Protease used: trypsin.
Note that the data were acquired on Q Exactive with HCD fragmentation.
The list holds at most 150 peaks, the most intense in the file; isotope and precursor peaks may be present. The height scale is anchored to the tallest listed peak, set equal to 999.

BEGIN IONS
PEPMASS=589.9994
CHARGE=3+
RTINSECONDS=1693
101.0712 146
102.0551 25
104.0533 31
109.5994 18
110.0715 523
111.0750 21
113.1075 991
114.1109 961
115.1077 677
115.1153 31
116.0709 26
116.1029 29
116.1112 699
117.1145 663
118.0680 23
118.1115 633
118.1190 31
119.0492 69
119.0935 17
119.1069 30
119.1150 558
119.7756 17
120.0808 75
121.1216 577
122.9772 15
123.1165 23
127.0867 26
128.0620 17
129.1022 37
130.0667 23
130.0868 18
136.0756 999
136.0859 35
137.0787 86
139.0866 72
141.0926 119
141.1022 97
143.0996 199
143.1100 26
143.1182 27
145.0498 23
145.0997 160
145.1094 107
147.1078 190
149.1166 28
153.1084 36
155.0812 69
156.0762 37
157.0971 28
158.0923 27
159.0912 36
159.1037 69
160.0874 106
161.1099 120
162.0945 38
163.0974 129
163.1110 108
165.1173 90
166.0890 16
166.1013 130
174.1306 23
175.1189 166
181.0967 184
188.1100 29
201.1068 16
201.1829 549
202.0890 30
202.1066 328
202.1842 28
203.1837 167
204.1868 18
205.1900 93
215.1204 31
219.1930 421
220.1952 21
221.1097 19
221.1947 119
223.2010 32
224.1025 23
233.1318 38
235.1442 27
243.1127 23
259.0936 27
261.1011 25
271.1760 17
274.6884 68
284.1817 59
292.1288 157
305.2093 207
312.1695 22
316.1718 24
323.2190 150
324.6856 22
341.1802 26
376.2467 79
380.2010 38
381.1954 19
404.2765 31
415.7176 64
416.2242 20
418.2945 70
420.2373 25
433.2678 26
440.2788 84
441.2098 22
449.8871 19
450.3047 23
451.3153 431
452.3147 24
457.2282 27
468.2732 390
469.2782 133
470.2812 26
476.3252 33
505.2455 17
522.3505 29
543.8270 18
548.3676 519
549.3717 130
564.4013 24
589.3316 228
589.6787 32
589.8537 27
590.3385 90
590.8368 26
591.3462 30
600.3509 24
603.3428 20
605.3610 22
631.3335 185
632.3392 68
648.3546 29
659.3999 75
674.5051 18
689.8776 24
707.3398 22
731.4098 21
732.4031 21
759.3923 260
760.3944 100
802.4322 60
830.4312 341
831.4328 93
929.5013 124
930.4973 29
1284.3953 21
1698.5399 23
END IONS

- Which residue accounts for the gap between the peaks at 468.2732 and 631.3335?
  They sit 163.0603 apart, and that matches tyrosine (Y) (residue mass 163.0633).

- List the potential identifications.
  [+304.2054]-YYQAVYQPK[+304.2054]
Probability correct: 0.99

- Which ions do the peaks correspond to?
  101.0712 imm. Q, 113.1075 reporter ion, 114.1109 reporter ion, 115.1077 reporter ion, 115.1153 reporter ion, 116.1029 reporter ion, 116.1112 reporter ion, 117.1145 reporter ion, 118.1115 reporter ion, 118.1190 reporter ion, 119.1069 reporter ion, 119.1150 reporter ion, 121.1216 reporter ion, 136.0756 imm. Y, 137.0787 imm. Y M+1, 274.6884 y2++, 305.2093 whole tag, 440.2788 a1, 451.3153 y1, 452.3147 y1 M+1, 468.2732 b1, 469.2782 b1 M+1, 470.2812 b1 M+2, 548.3676 y2, 549.3717 y2 M+1, 603.3428 a2, 631.3335 b2, 632.3392 b2 M+1, 659.3999 y3-NH3, 759.3923 b3, 760.3944 b3 M+1, 802.4322 a4, 830.4312 b4, 831.4328 b4 M+1, 929.5013 b5, 930.4973 b5 M+1